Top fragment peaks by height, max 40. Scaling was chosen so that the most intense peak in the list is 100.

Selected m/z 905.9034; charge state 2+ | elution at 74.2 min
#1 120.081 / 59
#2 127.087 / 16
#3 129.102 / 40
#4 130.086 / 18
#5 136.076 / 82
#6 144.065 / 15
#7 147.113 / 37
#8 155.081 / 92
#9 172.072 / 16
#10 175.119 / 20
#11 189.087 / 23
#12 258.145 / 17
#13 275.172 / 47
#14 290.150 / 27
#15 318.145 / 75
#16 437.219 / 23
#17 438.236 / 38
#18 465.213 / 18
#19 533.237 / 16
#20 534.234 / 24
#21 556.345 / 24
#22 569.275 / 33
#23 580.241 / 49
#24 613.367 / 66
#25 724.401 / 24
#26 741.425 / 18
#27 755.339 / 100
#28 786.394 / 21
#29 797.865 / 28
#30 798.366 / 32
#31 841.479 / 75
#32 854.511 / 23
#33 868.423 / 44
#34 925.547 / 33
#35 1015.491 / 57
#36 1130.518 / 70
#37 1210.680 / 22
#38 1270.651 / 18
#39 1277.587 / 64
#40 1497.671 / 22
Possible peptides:
- DTPGYFDFIGEMYGAK	0.99
PTMs: none | Formula: C84H115N17O26S | Matched intensity: 70% | Bonds covered: 11 of 15 | Precursor neutral mass: 1809.792 Da | Cleavage: one end was not made by the enzyme | Order not fixed by the main ion series: D1-T2, G4-Y5, G10-E11, G14-A15
Assignments: 755.339 (y7) | 155.081 (internal PG) | 136.076 (imm(Y)) | 318.145 (internal PGY) | 1130.518 (y10) | 1277.587 (y11) | 120.081 (imm(F)) | 1015.491 (y9) | 580.241 (internal PGYFD) | 275.172 (y3) | 868.423 (y8) | 129.102 (y1-H2O) | 438.236 (y4) | 147.113 (y1) | 569.275 (y5) | 798.366 (y14++ 13C) | 797.865 (y14++) | 189.087 (a2) | 1497.671 (y13) | 465.213 (internal PGYF) | 130.086 (y1-NH3) | 258.145 (y3-NH3) | 127.087 (internal PG-CO)

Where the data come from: Proteins were subjected to digestion with trypsin. Spectra were recorded on Orbitrap Exploris 480 using HCD fragmentation.